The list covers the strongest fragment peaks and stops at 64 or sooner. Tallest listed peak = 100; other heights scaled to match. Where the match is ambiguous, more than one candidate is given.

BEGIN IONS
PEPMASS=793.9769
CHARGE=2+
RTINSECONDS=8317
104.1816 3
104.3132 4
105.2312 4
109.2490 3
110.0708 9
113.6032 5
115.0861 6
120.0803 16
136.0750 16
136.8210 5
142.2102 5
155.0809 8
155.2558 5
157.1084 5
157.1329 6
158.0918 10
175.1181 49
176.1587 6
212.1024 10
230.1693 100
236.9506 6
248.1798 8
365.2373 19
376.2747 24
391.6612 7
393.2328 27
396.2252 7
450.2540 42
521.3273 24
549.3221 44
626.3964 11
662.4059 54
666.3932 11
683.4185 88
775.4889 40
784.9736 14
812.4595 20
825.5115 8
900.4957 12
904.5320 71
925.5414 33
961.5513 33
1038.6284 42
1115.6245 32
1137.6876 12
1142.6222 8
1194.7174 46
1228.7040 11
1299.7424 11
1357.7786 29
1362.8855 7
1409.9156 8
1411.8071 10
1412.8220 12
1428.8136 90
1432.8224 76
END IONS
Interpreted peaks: 175.12 y1 +R, 626.40 y6, 683.42 y7 +G, 812.46 y8 +E, 925.54 y9 +L, 1038.63 y10 +L, 1137.69 y11 +V, 1194.72 y12 +G, 393.23 b1 +[TMT6plex]-Y, 450.25 b2 +G, 549.32 b3 +V, 662.41 b4 +L, 775.49 b5 +L, 904.53 b6 +E, 961.55 b7 +G, 1115.62 b9 +PG, 1228.70 b10 +I, 1299.74 b11 +A, 1412.82 b12 +L, 157.11 y1-H2O, 158.09 y1-NH3, 666.39 y7-NH3, 365.24 a1, 521.33 a3, 784.97 p-H2O²⁺, 155.08 int. GP, 212.10 int. GPG, 136.08 immonium Y, 230.17 tag ion
Best hit: [TMT6plex]-YGVLLEGPGIALR [0.99]
PTMs: a TMT 6/10/11-plex tag on the N-terminus; Formula: C71[13C]4H124N17[15N]O19; Calculated mass: 1585.9395 Da; Precursor mass error: -0.1 ppm; Cleavages seen: 11 of 12; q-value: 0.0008; Organism: Felis catus; Observed mass: 1585.939 Da; Specificity: one end was not made by the enzyme

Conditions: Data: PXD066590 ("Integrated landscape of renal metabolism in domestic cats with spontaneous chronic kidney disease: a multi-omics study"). This sample is of Felis catus origin. Sample conditions: material: kidney cortex. The enzyme used for digestion was trypsin. The peptides were measured on Orbitrap Fusion Lumos.